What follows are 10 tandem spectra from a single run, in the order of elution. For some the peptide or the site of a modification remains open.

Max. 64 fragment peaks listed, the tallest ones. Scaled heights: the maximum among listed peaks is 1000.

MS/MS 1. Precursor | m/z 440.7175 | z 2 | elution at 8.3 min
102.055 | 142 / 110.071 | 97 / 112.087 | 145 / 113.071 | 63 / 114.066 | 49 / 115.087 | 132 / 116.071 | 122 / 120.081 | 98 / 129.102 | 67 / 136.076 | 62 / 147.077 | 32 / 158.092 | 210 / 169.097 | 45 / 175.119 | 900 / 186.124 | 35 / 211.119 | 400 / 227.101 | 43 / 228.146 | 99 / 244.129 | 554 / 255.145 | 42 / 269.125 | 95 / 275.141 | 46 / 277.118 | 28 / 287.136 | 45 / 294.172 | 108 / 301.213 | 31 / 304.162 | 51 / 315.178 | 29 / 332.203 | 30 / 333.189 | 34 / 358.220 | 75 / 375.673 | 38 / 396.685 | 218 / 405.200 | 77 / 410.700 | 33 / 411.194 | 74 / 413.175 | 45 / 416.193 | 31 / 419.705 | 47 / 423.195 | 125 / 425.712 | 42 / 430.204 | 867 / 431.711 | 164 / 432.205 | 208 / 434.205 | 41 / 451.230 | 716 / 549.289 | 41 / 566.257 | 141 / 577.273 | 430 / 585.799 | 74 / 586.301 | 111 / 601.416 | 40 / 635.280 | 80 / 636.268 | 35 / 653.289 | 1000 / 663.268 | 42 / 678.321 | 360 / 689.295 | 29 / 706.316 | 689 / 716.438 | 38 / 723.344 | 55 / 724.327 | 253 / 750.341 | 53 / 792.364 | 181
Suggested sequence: ARSDFER (prob. 0.99)
Fragment annotation: 102.055 immonium E; 112.087 immonium R-NH3; 120.081 immonium F; 158.092 y(1)-NH3; 175.119 y(1); 211.119 b(2)-NH3; 228.146 b(2); 277.118 int FE; 287.136 y(2)-NH3; 304.162 y(2); 315.178 b(3); 396.685 y(6)-NH3²⁺; 405.200 y(6)²⁺; 413.175 b(4)-NH3; 430.204 b(4); 431.711 prec-H2O²⁺; 432.205 prec-NH3²⁺; 434.205 y(3)-NH3; 451.230 y(3); 566.257 y(4); 577.273 b(5); 635.280 y(5)-H2O; 636.268 y(5)-NH3; 653.289 y(5); 678.321 a(6); 689.295 b(6)-NH3; 706.316 b(6); 792.364 y(6)-NH3

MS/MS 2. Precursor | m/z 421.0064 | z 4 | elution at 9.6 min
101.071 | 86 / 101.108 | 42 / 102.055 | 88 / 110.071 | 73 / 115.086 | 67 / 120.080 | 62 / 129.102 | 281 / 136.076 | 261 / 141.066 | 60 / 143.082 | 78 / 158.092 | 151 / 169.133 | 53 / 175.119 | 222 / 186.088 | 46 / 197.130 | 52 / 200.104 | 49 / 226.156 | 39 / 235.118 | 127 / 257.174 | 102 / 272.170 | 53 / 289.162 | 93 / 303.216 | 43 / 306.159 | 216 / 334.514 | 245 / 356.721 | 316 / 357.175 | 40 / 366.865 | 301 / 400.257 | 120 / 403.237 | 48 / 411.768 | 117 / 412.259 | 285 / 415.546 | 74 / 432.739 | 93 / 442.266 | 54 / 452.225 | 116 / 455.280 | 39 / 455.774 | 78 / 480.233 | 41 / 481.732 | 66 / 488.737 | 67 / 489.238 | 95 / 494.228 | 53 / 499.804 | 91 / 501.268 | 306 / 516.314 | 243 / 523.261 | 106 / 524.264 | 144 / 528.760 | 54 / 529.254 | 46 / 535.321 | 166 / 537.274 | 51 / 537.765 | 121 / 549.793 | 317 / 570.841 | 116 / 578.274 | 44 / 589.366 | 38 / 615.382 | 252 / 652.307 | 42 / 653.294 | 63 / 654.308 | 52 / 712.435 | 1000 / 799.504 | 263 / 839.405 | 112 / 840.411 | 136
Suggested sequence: LKEAVAAAQPLKGKEK (prob. 0.90)
Fragment annotation: 101.071 immonium Q; 101.108 immonium K; 102.055 immonium E; 129.102 y(1)-H2O; 197.130 y(5)³⁺; 400.257 y(7)²⁺; 442.266 b(4); 455.280 y(8)-H2O²⁺; 455.774 y(8)-NH3²⁺; 499.804 y(9)²⁺; 535.321 y(10)²⁺; 570.841 y(11)²⁺; 589.366 y(5); 799.504 y(7)

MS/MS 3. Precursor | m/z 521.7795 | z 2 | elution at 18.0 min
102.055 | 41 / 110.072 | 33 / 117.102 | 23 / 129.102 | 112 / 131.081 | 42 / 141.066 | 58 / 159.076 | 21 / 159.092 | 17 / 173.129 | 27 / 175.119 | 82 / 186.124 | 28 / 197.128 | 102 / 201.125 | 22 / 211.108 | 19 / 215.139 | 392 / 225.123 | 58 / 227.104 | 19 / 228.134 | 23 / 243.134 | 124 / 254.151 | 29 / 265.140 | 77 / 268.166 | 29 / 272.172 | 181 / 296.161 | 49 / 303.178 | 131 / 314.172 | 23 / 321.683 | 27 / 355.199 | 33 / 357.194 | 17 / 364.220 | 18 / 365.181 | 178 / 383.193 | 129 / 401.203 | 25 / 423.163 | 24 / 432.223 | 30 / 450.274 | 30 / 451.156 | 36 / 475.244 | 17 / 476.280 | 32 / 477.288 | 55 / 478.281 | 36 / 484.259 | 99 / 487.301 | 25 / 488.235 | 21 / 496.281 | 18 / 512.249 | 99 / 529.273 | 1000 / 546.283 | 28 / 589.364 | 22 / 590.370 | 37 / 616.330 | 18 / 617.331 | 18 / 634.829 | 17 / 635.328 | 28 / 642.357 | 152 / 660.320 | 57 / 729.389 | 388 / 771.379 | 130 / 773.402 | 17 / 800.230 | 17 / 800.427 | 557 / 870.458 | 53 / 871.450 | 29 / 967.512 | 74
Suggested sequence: ELASLPEQR (prob. 0.99)
Fragment annotation: 102.055 a(1); 131.081 int AS-CO; 141.066 int AS-H2O; 159.076 int AS; 173.129 int SL-CO; 175.119 y(1); 201.125 int SL; 215.139 a(2); 225.123 b(2)-H2O; 227.104 int PE; 243.134 b(2); 265.140 y(4)²⁺; 296.161 b(3)-H2O; 303.178 y(2); 314.172 b(3); 321.683 y(5)²⁺; 383.193 b(4)-H2O; 401.203 b(4); 432.223 y(3); 496.281 b(5)-H2O; 512.249 y(4)-NH3; 529.273 y(4); 642.357 y(5); 729.389 y(6); 800.427 y(7)
Likely also present: VQESGKPMKMPPLNAYHR [z=4] - 228.134 b(2); 475.244 y(3); 546.283 y(4); 660.320 y(5); 773.402 y(6); 870.458 y(7); 967.512 y(8)

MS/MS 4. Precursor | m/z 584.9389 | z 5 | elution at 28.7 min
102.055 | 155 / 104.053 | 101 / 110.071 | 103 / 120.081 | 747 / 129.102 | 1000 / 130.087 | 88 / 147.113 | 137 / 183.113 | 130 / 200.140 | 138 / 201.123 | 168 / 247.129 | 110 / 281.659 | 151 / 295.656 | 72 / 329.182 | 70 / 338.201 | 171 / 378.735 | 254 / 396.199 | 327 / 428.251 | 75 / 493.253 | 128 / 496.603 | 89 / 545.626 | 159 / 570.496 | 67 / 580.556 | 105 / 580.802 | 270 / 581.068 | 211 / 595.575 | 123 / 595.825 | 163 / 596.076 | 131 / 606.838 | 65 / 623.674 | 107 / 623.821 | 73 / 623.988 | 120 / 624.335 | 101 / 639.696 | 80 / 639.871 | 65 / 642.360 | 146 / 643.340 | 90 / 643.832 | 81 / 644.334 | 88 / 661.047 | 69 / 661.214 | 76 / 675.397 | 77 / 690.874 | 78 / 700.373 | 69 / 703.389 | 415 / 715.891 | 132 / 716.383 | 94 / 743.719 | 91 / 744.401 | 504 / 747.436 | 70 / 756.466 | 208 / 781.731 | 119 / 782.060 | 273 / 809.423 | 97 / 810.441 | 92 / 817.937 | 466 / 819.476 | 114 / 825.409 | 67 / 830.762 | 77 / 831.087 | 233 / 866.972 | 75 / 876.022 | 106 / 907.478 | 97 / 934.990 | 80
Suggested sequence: KVKVEIVGEPEKTSLLLDGEPAGTAVLK (prob. 0.60)
Fragment annotation: 102.055 immonium E; 129.102 y(1)-H2O; 130.087 y(1)-NH3; 147.113 y(1); 378.735 y(8)²⁺; 642.360 y(13)²⁺; 756.466 y(8); 819.476 b(15)²⁺; 876.022 b(16)²⁺

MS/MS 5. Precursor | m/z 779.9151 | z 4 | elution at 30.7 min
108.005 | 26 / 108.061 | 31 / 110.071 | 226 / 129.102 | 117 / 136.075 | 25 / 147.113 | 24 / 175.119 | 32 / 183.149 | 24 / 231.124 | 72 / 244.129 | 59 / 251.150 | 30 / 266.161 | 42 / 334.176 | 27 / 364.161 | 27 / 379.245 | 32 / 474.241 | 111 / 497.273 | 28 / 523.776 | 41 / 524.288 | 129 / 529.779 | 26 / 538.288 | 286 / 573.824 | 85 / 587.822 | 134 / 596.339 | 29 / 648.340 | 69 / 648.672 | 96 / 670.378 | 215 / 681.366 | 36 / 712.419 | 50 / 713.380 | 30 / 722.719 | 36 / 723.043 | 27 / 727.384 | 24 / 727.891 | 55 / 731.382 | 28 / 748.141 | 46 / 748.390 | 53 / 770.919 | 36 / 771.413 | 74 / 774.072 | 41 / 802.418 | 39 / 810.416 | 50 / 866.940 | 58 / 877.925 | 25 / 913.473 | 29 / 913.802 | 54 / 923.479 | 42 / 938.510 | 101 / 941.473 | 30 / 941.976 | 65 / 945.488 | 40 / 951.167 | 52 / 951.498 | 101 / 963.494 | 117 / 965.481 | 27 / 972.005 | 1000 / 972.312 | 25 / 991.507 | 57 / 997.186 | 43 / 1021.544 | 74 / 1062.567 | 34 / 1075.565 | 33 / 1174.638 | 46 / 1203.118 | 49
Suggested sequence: KHLGYLPEHVPLYDDQRVTEYLKFR (prob. 0.90)
Fragment annotation: 110.071 immonium H; 136.075 immonium Y; 175.119 y(1); 251.150 int HL; 266.161 b(2); 334.176 int LGY; 364.161 int PEH; 379.245 b(3); 529.779 b(9)-NH3²⁺; 538.288 b(9)²⁺; 587.822 b(10)²⁺; 648.340 y(15)³⁺; 648.672 y(15)³⁺ isotope; 670.378 y(10)²⁺; 681.366 y(16)³⁺; 712.419 b(6); 727.891 y(11)²⁺; 802.418 y(19)³⁺; 866.940 y(13)²⁺; 913.473 y(22)³⁺; 913.802 y(22)³⁺ isotope; 923.479 y(14)²⁺; 938.510 b(8); 951.167 y(23)³⁺; 951.498 y(23)³⁺ isotope; 963.494 y(15)-NH3²⁺; 972.005 y(15)²⁺; 1021.544 y(16)²⁺; 1075.565 b(9); 1174.638 b(10); 1203.118 y(19)²⁺

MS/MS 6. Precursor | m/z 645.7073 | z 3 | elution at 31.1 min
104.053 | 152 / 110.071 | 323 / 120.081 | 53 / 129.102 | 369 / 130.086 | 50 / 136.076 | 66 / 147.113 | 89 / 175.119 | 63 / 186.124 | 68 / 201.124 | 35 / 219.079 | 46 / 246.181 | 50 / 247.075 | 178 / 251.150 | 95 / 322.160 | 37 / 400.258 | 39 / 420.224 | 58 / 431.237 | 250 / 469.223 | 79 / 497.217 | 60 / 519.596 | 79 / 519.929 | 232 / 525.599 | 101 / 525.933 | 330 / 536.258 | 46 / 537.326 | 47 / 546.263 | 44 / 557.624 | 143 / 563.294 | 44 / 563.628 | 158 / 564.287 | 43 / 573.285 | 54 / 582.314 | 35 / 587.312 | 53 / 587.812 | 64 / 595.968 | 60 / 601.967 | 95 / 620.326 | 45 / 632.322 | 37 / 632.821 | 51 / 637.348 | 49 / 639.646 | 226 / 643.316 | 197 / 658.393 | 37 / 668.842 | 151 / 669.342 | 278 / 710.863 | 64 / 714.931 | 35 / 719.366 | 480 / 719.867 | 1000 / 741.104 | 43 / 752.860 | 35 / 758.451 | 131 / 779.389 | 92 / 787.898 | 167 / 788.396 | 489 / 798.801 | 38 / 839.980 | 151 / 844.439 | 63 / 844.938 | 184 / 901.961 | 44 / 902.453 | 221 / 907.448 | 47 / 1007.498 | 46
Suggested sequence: AGKYSILEGGSRIPFIVK (prob. 0.90)
Fragment annotation: 120.081 b(3)-H2O²⁺; 129.102 y(1)-H2O; 130.086 y(1)-NH3; 136.076 immonium Y; 147.113 y(1); 246.181 y(2); 420.224 b(4); 537.326 y(10)²⁺; 658.393 y(12)²⁺; 714.931 y(13)²⁺; 758.451 y(14)²⁺; 839.980 y(15)²⁺
Likely also present: MDLHTYLRNFPDAQGR [z=3] - 175.119 y(1); 247.075 b(2); 431.237 y(4); 497.217 b(4); 546.263 y(5); 643.316 y(6)

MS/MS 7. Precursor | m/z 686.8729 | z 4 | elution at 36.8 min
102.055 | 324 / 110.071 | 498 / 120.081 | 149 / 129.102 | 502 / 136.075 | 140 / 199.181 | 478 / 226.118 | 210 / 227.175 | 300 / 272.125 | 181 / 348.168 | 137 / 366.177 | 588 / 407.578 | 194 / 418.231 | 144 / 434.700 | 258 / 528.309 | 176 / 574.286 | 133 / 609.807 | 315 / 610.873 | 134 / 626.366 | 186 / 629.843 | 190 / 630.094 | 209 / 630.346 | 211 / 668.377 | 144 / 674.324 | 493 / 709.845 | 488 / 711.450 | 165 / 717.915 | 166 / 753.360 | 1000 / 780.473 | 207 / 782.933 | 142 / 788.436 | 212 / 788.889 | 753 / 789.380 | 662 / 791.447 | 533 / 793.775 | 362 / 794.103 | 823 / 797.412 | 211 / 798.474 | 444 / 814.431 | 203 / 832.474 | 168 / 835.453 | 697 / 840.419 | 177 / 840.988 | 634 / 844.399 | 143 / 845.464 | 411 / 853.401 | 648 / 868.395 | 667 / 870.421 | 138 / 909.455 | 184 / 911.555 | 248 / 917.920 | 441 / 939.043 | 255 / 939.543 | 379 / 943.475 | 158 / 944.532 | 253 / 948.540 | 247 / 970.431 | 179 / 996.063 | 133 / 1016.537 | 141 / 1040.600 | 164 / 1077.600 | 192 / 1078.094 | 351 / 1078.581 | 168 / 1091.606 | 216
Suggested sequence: DIHPQYNPVVFVDITTGRRFITR (prob. 0.90)
Fragment annotation: 110.071 immonium H; 120.081 immonium F; 136.075 immonium Y; 348.168 b(3)-H2O; 366.177 b(3); 407.578 y(10)³⁺; 434.700 b(7)²⁺; 610.873 y(10)²⁺; 626.366 y(16)³⁺; 629.843 y(21)⁴⁺; 630.094 y(21)⁴⁺ isotope; 630.346 y(21)⁴⁺ 2nd isotope; 668.377 y(11)²⁺; 717.915 y(12)²⁺; 782.933 y(13)-NH3²⁺; 791.447 y(13)²⁺; 793.775 y(20)³⁺; 794.103 y(20)³⁺ isotope; 832.474 y(14)-NH3²⁺; 840.988 y(14)²⁺; 868.395 b(7); 939.043 y(16)²⁺; 939.543 y(16)²⁺ isotope; 996.063 y(17)²⁺; 1077.600 y(18)²⁺; 1078.094 y(18)²⁺ isotope

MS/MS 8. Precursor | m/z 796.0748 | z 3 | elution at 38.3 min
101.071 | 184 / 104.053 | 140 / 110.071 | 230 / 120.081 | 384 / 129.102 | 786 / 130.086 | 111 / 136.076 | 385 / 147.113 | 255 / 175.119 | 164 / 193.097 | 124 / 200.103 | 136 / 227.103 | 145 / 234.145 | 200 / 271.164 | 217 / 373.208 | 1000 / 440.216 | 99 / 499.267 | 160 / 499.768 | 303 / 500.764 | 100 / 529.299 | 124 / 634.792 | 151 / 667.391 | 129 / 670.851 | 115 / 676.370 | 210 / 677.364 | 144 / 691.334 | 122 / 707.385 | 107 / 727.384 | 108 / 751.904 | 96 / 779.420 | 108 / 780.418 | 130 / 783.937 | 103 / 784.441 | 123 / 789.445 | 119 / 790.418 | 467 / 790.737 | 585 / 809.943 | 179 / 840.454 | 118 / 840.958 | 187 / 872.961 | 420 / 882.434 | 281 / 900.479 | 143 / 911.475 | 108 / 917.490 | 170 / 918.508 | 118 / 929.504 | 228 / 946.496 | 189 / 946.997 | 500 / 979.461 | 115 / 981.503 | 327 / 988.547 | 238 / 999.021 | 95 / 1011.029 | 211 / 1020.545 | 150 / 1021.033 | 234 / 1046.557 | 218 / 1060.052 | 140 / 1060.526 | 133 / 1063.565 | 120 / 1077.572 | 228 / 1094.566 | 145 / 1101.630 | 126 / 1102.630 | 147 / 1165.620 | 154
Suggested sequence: QAKEMGFSDKYLAQIFGVPEK (prob. 0.90)
Fragment annotation: 101.071 a(1); 104.053 immonium M; 120.081 immonium F; 129.102 y(1)-H2O; 130.086 y(1)-NH3; 136.076 immonium Y; 147.113 y(1); 200.103 b(2); 373.208 y(3); 440.216 b(4)-NH3; 529.299 y(5); 676.370 y(6); 789.445 y(7); 900.479 y(8)-NH3; 988.547 y(9); 1101.630 y(10); 1102.630 y(10) isotope

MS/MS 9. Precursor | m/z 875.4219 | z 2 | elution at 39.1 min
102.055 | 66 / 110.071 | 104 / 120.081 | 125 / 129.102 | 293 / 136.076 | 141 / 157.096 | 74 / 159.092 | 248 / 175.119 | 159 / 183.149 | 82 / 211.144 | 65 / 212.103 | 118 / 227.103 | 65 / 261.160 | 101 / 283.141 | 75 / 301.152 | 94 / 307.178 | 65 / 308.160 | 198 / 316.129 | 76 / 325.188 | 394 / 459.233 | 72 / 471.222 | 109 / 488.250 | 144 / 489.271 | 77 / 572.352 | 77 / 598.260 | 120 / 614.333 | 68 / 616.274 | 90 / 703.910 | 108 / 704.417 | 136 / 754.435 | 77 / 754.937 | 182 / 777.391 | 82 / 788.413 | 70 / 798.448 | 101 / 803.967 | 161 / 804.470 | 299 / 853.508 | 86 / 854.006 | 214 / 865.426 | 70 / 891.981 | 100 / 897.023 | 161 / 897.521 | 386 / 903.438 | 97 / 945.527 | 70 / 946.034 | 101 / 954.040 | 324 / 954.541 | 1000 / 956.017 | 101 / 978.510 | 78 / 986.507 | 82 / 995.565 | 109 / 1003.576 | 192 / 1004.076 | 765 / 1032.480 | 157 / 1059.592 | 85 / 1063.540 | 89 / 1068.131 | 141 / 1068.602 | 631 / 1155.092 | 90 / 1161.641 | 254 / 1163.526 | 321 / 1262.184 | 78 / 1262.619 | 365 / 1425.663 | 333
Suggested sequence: NPIYVMEDDLAAEAAK (prob. 0.99)
Fragment annotation: 102.055 immonium E; 129.102 y(1)-H2O; 136.076 immonium Y; 212.103 b(2); 307.178 b(3)-H2O; 308.160 b(3)-NH3; 325.188 b(3); 471.222 b(4)-NH3; 488.250 b(4); 489.271 y(5); 788.413 y(8); 903.438 y(9); 1032.480 y(10); 1163.526 y(11); 1425.663 y(13)

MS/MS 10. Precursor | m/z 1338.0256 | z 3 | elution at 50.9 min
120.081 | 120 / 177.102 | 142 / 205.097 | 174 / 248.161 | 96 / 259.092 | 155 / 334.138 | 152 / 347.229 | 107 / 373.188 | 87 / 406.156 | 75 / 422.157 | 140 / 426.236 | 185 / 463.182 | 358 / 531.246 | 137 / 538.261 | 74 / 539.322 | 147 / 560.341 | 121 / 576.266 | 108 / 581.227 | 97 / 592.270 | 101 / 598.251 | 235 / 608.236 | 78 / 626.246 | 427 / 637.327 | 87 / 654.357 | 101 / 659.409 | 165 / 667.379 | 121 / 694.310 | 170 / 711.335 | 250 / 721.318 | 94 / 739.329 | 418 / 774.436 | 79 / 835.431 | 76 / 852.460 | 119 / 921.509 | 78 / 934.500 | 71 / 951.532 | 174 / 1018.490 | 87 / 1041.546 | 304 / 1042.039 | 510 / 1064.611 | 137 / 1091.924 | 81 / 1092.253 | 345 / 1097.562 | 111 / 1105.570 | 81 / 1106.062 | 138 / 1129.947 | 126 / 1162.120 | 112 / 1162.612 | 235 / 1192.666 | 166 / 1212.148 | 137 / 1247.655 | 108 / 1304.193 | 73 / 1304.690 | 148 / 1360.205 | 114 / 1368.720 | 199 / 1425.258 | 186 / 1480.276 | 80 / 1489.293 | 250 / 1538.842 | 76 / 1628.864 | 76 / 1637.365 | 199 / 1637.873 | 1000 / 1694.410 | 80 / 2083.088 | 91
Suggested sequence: GFEEYLPTVQLQNAVLQPFQVTNTMNKFDVNVVTK (prob. 0.90)
Fragment annotation: 120.081 immonium F; 177.102 a(2); 205.097 b(2); 248.161 y(2); 334.138 b(3); 347.229 y(3); 373.188 int QPF; 422.157 int EEY; 426.236 int PTVQ; 463.182 b(4); 539.322 int PTVQL; 560.341 y(5); 598.251 a(5); 608.236 b(5)-H2O; 626.246 b(5); 659.409 y(6); 667.379 int PTVQLQ; 711.335 a(6); 721.318 b(6)-H2O; 739.329 b(6); 774.436 y(7); 921.509 y(8); 1018.490 b(9)-H2O; 1041.546 y(18)²⁺; 1042.039 y(18)²⁺ isotope; 1105.570 y(19)²⁺; 1106.062 y(19)²⁺ isotope; 1162.120 y(20)²⁺; 1162.612 y(20)²⁺ isotope; 1304.193 y(23)²⁺; 1304.690 y(23)²⁺ isotope; 1480.276 y(26)-NH3²⁺; 1628.864 y(29)-NH3²⁺; 1637.365 y(29)²⁺

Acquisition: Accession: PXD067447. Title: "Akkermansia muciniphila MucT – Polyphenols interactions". Origin (species): Akkermansia muciniphila ATCC BAA-835. The study examines how the gut bacterium Akkermansia muciniphila MucT adapts at the proteome level to dietary proanthocyanidins, with attention to iron acquisition and xenosiderophore uptake. Cultures were grown in basal medium with cranberry PACs, grape skin PACs, urolithin A or a vehicle control, in triplicate, and harvested after 12 and 21 hours. Recorded for this sample: strain: MucT (ATCC BAA-835); material: cells; medium: basal medium; treatment: vehicle control; time: 21 h. Digestion: trypsin. Acquisition: HCD on Orbitrap Exploris 480.